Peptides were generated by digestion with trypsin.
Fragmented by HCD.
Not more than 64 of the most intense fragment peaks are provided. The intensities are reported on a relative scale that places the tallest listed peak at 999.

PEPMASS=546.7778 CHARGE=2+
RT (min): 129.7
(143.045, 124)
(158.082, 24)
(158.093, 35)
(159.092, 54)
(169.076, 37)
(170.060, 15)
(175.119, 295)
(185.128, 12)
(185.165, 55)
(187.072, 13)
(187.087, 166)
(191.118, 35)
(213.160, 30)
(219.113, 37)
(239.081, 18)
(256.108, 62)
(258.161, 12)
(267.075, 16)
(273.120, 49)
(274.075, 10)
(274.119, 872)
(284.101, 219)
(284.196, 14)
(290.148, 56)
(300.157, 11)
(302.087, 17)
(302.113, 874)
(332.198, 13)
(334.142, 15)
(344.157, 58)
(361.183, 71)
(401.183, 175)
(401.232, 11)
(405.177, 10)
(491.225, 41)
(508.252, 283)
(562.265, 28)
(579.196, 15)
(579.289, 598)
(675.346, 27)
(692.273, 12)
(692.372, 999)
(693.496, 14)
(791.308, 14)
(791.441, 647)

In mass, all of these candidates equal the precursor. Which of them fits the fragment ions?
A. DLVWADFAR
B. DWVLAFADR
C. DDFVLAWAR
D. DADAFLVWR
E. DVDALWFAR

B, DWVLAFADR. In terms of matched b and y ions, the counts are 4 for A, 9 for B, 1 for C, 3 for D and 1 for E.

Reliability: 99%
Peaks accounted for: y1-17 158.093, immonium W 159.092, y1 175.119, LA internal 185.128, VL-28 internal 185.165, AD internal 187.072, AF-28 internal 191.118, VL internal 213.160, AF internal 219.113, y2-17 273.120, a2 274.119, b2-18 284.101, VLA internal 284.196, y2 290.148, b2 302.113, LAF internal 332.198, FAD internal 334.142, y3-17 344.157, y3 361.183, b3 401.183, AFAD internal 405.177, y4-17 491.225, y4 508.252, y5-17 562.265, y5 579.289, y6-17 675.346, y6 692.372, y7 791.441